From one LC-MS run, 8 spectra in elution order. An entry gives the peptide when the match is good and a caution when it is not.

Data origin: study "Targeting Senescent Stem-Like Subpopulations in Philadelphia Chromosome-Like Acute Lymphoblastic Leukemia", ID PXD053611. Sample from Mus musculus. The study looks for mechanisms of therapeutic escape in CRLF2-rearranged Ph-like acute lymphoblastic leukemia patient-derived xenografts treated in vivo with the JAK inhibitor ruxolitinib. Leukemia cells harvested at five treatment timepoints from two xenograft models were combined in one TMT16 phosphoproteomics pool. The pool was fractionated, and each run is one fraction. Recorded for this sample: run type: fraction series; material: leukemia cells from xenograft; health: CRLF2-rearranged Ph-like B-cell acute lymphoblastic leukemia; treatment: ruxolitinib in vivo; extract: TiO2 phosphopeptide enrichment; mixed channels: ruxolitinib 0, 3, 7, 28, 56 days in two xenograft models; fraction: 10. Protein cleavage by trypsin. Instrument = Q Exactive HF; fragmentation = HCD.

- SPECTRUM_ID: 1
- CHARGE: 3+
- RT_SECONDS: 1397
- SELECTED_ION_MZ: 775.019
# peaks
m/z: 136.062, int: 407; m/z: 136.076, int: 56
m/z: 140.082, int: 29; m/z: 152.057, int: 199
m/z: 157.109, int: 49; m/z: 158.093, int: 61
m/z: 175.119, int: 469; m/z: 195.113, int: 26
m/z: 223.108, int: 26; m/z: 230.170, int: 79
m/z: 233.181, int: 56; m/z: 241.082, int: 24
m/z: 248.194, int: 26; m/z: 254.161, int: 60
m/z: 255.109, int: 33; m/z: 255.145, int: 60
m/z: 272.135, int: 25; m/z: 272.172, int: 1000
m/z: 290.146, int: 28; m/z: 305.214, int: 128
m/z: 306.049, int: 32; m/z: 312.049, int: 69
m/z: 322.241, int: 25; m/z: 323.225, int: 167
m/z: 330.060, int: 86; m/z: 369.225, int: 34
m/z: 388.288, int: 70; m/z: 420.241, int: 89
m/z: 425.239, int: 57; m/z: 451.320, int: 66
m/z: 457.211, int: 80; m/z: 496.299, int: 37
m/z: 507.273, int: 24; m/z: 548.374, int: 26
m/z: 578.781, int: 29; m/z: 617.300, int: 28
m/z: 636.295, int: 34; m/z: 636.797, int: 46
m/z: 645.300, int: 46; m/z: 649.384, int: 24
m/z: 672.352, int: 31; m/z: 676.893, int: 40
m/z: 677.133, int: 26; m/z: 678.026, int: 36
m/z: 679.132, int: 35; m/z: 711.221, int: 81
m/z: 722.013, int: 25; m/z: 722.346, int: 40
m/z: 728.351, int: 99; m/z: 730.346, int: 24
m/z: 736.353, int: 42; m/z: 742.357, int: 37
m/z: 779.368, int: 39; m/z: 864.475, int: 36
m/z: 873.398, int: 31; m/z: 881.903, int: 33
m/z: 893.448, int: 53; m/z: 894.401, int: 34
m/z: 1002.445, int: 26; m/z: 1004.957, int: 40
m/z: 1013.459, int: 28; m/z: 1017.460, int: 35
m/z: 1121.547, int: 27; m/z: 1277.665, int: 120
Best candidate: [TMTpro]-DSYSSSRS[Phospho]DLYSSGRDR isolated at M+1
Posterior probability: 20%
Alternative assignments: [TMTpro]-DSYSSSRSDLYSS[Phospho]GRDR isolated at M+1 10%; [TMTpro]-DSYS[Phospho]SSRSDLYSSGRDR isolated at M+1 10%; [TMTpro]-DSYSSSRSDLYS[Phospho]SGRDR isolated at M+1 10%
The site of the modification is ambiguous.
Assigned peaks (top candidate):
y1 175.12
cleaved tag 305.21
b1 420.24
y1-NH3 158.09
immonium Y 136.08
y1-H2O 157.11
b9-H3PO4 2+ isotope 636.80
b9-H3PO4 2+ 636.30
b8-H3PO4 2+ 578.78
y2 290.15
y2-H2O 272.14
b2 507.27

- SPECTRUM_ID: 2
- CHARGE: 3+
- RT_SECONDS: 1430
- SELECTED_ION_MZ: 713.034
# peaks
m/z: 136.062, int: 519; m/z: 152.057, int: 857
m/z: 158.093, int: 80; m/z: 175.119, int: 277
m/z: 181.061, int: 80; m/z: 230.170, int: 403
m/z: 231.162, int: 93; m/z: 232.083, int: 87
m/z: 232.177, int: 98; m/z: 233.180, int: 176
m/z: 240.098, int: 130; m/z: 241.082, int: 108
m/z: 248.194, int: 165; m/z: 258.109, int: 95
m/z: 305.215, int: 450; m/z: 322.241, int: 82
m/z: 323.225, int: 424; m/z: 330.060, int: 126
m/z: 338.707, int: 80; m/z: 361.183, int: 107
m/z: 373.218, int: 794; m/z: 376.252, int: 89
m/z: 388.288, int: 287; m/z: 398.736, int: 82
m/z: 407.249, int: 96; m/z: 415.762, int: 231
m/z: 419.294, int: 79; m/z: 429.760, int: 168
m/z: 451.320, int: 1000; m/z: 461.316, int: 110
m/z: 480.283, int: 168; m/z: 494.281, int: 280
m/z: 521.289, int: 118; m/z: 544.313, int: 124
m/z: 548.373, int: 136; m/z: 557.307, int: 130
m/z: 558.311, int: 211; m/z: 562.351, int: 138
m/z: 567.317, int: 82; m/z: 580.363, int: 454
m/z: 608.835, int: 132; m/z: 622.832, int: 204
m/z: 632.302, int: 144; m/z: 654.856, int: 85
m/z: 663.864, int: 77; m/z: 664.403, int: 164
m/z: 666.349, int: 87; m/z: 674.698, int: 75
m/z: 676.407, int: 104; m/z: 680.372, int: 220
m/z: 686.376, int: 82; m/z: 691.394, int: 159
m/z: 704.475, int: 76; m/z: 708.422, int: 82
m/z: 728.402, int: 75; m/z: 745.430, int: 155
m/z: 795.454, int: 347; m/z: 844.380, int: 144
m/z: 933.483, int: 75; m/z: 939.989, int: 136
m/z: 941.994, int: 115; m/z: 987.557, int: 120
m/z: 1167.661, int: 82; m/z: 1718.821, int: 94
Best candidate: none found

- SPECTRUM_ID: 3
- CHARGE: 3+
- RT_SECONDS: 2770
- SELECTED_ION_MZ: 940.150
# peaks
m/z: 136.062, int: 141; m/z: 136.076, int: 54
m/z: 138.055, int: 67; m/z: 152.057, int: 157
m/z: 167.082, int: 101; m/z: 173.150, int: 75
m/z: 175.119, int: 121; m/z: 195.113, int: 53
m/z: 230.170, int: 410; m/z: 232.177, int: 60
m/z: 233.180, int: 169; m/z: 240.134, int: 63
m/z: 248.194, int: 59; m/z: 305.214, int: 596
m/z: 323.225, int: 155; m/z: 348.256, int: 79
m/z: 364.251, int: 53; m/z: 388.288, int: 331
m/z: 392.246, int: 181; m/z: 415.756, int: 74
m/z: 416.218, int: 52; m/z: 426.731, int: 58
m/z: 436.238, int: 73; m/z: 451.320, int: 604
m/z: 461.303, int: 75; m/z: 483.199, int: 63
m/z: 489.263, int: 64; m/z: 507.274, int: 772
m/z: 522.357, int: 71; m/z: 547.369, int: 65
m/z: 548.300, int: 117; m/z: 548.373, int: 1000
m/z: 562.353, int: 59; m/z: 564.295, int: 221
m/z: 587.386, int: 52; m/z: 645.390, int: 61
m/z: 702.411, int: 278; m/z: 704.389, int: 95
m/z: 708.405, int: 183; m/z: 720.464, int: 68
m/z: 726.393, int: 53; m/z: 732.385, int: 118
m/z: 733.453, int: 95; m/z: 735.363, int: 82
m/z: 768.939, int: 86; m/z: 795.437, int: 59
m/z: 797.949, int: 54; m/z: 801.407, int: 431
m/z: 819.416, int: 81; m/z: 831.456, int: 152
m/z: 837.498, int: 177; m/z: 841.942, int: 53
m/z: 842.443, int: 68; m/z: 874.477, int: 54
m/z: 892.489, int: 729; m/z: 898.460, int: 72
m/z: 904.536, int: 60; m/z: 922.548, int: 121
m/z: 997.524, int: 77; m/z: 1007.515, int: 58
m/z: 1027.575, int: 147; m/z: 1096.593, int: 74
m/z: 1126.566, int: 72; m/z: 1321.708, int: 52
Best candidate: [TMTpro]-SDGPAS[Phospho]PVEGPK[TMTpro]DPSC[Carbamidomethyl]PK[TMTpro] isolated at M+1
Posterior probability: 99%
Modified residues: a TMTpro tag on the N-terminus, phosphorylation on S6, a TMTpro tag on K12, carbamidomethylation on C16 and a TMTpro tag on K18
Theoretical neutral mass: 2816.4237 Da
Backbone bonds with an ion: 11 of 17
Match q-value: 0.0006
Species: Mus musculus
Assigned peaks:
y2 548.37
b2 507.27
y5 892.49
y1 451.32
cleaved tag 305.21
b6-H3PO4 801.41
internal GPK[TMTpro]D 702.41
b3 564.30
y3 708.41
b1 392.25
b5 732.39
a5 704.39
y8 2+ 768.94
b8-H3PO4 997.52
b9-H3PO4 1126.57
b7-H3PO4 898.46
b2-H2O 489.26
internal PK[TMTpro]D 645.39
y4 795.44
y6 1007.52
y5-H2O 874.48
a1 364.25
internal GPK[TMTpro] 587.39

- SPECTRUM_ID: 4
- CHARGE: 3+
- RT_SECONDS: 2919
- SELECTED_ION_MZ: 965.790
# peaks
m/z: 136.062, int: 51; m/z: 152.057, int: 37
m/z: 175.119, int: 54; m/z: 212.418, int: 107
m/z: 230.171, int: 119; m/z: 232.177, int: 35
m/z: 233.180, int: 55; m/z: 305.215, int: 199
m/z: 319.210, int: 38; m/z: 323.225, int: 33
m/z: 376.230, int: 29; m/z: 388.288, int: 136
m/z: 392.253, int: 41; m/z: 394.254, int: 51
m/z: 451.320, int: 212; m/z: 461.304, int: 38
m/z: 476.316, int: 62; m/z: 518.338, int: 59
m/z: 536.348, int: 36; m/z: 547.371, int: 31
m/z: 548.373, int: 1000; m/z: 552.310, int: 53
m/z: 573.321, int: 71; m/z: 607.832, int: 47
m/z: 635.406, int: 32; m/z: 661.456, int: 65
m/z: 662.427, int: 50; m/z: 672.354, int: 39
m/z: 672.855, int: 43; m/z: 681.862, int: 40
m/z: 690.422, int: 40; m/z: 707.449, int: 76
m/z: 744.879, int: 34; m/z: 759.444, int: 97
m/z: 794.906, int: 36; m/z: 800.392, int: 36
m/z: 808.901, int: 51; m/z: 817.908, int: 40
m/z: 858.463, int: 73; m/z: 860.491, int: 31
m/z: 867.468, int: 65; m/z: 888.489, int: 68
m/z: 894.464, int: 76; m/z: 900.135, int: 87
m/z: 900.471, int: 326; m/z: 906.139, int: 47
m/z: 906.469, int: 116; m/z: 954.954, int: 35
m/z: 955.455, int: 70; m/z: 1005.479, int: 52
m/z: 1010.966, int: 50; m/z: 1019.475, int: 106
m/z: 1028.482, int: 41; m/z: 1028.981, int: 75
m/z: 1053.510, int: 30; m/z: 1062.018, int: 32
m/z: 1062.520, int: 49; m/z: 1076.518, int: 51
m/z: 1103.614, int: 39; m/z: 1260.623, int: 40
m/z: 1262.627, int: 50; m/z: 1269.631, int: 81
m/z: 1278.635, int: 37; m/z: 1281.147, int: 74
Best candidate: [TMTpro]-GRTAS[Phospho]ETRSEGSEY[Phospho]EEIPK[TMTpro] isolated at M+1
Posterior probability: 65%
Alternative assignments: [TMTpro]-GRTAS[Phospho]ETRSEGS[Phospho]EYEEIPK[TMTpro] isolated at M+1 10%; [TMTpro]-GRTAS[Phospho]ETRS[Phospho]EGSEYEEIPK[TMTpro] isolated at M+1 5%
The site of the modification is ambiguous.
Assigned peaks (top candidate):
y2 548.37
y1 451.32
cleaved tag 305.22
y14 2+ 1019.48
b5-H3PO4 759.44
b8-H3PO4 2+ 573.32
y13 2+ isotope 955.46
b6-H3PO4 888.49
y3 661.46
b2 518.34
a4 662.43
y14-NH3 2+ 1010.97
b4 690.42
b13-H3PO4 2+ 817.91
y13 2+ 954.95

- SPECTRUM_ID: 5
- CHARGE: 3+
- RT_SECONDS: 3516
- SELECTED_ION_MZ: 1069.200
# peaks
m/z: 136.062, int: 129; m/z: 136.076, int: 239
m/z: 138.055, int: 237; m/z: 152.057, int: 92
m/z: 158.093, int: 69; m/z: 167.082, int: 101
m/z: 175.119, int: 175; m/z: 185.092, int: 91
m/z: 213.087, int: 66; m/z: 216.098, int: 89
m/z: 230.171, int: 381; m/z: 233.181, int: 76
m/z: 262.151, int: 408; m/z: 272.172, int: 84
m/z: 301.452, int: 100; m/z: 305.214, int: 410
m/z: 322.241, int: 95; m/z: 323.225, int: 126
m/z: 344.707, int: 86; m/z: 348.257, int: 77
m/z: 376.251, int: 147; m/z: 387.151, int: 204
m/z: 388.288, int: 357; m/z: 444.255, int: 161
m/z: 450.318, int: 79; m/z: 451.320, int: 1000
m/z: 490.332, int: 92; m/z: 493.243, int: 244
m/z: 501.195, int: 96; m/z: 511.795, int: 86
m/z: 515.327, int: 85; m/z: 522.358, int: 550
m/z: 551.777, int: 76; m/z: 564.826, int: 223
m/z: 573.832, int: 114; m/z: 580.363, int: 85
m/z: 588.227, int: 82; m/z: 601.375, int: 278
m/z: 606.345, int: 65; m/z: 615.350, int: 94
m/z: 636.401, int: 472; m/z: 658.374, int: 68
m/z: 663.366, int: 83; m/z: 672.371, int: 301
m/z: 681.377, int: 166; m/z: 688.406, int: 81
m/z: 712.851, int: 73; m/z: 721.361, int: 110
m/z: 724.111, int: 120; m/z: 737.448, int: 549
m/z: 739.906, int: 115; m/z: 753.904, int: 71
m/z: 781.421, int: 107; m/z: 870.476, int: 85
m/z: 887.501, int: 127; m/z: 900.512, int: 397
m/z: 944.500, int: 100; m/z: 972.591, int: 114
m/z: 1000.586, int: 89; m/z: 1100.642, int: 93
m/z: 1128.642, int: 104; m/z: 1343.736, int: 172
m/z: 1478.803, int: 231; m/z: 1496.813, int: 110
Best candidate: [TMTpro]-ARS[Phospho]SAQLQTNYPSSDNSLYTNAK[TMTpro] isolated at M+1
Posterior probability: 70%
Alternative assignments: [TMTpro]-ARSS[Phospho]AQLQTNYPSSDNSLYTNAK[TMTpro] isolated at M+1 25%
The site of the modification is ambiguous.
Species: Mus musculus
Assigned peaks (top candidate):
y1 451.32
y2 522.36
y4 737.45
y3 636.40
cleaved tag 305.21
y5 900.51
b10-H3PO4 2+ 672.37
b3-H3PO4 601.38
b6 2+ 493.24
immonium Y 136.08
b8-H3PO4 2+ 564.83
internal PSSD 387.15
b10-H3PO4 1343.74
b6-H3PO4 2+ 444.26
b1 376.25
b6-H3PO4 887.50
b10 2+ 721.36
b8-H3PO4 1128.64
internal PS-H2O 167.08
internal PSSDN 501.20
b9-H3PO4 2+ 615.35
internal PS 185.09
b7-H3PO4 1000.59
internal TN 216.10
b4-H3PO4 2+ 344.71
b2-NH3 515.33
internal PSSDNS 588.23
b4-H3PO4 688.41
a1 348.26
b10-NH3 2+ 712.85
b11-H3PO4 2+ 753.90

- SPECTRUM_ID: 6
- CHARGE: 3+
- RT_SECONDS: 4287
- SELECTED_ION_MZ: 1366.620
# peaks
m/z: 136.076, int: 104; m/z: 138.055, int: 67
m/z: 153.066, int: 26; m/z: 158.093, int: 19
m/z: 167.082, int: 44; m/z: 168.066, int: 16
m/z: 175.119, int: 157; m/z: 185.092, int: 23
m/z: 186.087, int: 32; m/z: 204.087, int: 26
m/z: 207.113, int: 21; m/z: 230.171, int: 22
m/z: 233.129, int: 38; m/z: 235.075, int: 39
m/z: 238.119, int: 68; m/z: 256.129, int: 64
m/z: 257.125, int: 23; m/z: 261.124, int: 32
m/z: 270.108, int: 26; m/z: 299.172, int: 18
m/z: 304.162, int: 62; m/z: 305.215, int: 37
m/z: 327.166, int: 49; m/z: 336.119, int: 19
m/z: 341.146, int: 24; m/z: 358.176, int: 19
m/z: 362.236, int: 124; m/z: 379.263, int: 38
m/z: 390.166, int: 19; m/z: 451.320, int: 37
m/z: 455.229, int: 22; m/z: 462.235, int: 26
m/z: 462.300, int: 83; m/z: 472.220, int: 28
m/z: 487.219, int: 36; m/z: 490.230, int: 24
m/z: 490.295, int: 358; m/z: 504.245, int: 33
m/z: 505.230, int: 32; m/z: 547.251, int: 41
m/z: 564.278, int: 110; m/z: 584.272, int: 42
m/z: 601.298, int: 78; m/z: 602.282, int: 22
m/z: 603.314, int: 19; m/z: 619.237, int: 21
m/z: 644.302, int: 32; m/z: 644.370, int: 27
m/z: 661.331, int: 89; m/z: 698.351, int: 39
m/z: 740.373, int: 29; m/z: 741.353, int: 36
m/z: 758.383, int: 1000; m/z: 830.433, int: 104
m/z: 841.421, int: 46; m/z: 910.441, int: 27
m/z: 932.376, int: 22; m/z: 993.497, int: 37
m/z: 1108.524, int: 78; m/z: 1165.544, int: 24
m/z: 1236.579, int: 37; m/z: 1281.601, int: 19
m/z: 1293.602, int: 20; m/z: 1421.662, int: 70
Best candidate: [TMTpro]-GQP[Oxidation]GSAYDGT[Phospho]GQPSAAYLSMSQGAVANANSTPPPYER
Posterior probability: 50%
Alternative assignments: [TMTpro]-GQPGSAYDGTGQPSAAYLSM[Oxidation]SQGAVANANST[Phospho]PPPYER 30%
The site of the modification is ambiguous.
Species: Mus musculus
Assigned peaks (top candidate):
y6 758.38
b2 490.30
y1 175.12
b1 362.24
y4 564.28
immonium Y 136.08
y5 661.33
a2 462.30
b12-H3PO4 1421.66
internal PSA-H2O 238.12
internal PSA 256.13
y2 304.16
internal PSAA 327.17
y7-H2O 841.42
internal PS-H2O 167.08
internal PPPYE 584.27
y4-NH3 547.25
internal PY-CO 233.13
cleaved tag 305.22
b10-H3PO4 1236.58
y6-NH3 741.35
internal PPYE 487.22
internal GQ 186.09
internal PY 261.12
y5-NH3 644.30
y6-H2O 740.37
internal PSAAY 490.23
internal PS 185.09
internal QGA 257.13
internal PPPY 455.23
b11-H3PO4 1293.60
y25-NH3 2+ 1281.60
internal YDG 336.12
internal PYE 390.17
internal PPY 358.18
y1-NH3 158.09
internal PSAAYL 603.31
internal GAVA 299.17

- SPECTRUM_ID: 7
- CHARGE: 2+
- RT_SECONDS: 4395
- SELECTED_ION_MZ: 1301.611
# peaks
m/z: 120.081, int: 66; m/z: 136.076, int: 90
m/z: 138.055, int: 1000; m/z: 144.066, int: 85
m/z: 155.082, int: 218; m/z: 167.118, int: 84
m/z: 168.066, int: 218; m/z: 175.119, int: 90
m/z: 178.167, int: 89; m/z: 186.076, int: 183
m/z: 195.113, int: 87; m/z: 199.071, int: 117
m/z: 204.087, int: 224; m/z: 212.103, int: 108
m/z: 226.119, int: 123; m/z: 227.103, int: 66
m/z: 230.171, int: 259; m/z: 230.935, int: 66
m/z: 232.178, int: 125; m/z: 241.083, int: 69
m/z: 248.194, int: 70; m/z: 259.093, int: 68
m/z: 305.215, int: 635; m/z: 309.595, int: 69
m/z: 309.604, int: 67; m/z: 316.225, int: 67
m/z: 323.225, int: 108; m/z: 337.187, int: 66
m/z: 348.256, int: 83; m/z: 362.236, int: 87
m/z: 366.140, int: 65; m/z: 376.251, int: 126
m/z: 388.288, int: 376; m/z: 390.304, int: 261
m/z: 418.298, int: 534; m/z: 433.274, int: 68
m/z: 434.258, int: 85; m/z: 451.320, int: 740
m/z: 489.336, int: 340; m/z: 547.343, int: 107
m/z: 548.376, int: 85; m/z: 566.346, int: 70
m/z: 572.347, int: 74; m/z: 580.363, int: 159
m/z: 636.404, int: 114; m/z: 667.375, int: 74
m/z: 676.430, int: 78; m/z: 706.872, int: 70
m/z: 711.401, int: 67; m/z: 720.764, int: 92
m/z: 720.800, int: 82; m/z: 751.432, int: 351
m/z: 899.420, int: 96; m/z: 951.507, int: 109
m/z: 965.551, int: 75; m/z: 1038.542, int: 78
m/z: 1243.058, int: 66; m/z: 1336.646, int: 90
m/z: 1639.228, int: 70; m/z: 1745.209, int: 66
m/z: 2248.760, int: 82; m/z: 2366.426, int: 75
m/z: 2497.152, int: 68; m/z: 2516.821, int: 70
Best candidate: [TMTpro]-IAFDAESEPNNSSGS[Phospho]MEK[TMTpro] isolated at M+1
Posterior probability: 30%
Alternative assignments: [TMTpro]-IAFDAESEPNNS[Phospho]SGSMEK[TMTpro] isolated at M+1 30%; [TMTpro]-IAFDAESEPNNSS[Phospho]GSMEK[TMTpro] isolated at M+1 30%
The site of the modification is ambiguous.
Species: Mus musculus
Assigned peaks (top candidate):
y1 451.32
cleaved tag 305.22
b1 418.30
b4 751.43
b2 489.34
a1 390.30
y2 580.36
b3 636.40
b6 951.51
y10-H3PO4 1336.65
b7 1038.54
y3 711.40
immonium F 120.08

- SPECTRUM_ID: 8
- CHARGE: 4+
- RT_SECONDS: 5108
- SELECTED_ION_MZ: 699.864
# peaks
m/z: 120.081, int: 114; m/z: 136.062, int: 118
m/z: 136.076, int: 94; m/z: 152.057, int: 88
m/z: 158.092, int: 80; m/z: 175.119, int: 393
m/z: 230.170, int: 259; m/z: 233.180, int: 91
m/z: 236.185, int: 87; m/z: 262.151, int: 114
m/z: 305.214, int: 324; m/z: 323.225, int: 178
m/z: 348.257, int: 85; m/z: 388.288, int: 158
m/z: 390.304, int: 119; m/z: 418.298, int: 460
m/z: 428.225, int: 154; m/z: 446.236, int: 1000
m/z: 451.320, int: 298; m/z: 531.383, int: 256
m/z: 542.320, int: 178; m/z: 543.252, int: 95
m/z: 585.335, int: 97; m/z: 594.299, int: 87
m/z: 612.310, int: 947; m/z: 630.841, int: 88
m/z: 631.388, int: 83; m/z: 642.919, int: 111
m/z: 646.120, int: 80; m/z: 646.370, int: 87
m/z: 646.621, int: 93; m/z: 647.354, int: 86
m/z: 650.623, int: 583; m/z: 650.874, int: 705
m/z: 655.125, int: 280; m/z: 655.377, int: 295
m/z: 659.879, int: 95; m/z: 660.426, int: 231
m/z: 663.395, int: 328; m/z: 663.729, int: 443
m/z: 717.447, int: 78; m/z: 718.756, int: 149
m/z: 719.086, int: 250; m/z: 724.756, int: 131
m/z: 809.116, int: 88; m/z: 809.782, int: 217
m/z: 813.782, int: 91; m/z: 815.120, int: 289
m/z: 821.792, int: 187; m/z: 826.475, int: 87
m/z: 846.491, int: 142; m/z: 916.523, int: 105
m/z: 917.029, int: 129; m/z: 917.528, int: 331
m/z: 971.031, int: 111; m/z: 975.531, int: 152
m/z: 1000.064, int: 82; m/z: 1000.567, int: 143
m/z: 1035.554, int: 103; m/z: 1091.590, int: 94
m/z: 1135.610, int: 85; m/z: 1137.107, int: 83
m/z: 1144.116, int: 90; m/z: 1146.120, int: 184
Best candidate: [TMTpro]-LLEGEEERLK[TMTpro]LS[Phospho]PS[Phospho]PSSR isolated at M+1
Posterior probability: 98%
Modified residues: a TMTpro tag on the N-terminus, a TMTpro tag on K10, phosphorylation on S12 and phosphorylation on S14
Theoretical neutral mass: 2794.4164 Da
Backbone bonds with an ion: 10 of 17
Assigned peaks:
y4 446.24
y6-H3PO4 612.31
b1 418.30
y1 175.12
cleaved tag 305.21
b2 531.38
b3 660.43
y4-H2O 428.23
b6 975.53
b5 846.49
a1 390.30
y2 262.15
b8 2+ 630.84
internal LK[TMTpro]LS[Phospho] 826.48
y1-NH3 158.09
b4 717.45